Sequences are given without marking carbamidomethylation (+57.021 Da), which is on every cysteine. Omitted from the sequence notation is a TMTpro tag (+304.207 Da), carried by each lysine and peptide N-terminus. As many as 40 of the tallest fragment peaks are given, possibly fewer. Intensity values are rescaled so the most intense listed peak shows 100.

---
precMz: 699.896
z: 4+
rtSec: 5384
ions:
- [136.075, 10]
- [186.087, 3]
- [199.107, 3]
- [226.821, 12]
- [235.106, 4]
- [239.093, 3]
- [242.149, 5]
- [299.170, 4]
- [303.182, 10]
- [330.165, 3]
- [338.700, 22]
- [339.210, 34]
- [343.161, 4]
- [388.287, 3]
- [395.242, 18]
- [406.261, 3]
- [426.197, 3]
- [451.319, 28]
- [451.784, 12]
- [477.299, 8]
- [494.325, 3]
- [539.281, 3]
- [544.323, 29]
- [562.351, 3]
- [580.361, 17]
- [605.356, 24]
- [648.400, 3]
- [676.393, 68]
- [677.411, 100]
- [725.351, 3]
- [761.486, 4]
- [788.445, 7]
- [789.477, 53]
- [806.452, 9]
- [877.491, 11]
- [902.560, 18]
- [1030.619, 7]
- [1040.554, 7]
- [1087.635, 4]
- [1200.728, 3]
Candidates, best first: {"TAQALLQGLGGLDTLYAEPEK": "very strong, 99%"}
Theoretical neutral mass: 2795.5566 Da
Cleavages seen: 15 of 20
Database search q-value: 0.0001
Precursor neutral mass: 2795.555 Da
Order not shown by the fragments: G10-L15
Peak identities: imm. Y = 136.075, internal QG = 186.087, internal YA = 235.106, internal LQ = 242.149, internal LQG = 299.170, internal LDT = 330.165, y3 2+ = 339.210, internal GGLD = 343.161, b1 = 406.261, y1 = 451.319, b2 = 477.299, y2-H2O = 562.351, y2 = 580.361, b3 = 605.356, a4 = 648.400, b4 = 676.393, y3 = 677.411, a5 = 761.486, y4-H2O = 788.445, b5 = 789.477, y4 = 806.452, y5 = 877.491, b6 = 902.560, b7 = 1030.619, y6 = 1040.554, b8 = 1087.635, b9 = 1200.728

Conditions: The proteins underwent trypsin digestion. The instrument in this experiment was Orbitrap Fusion Lumos.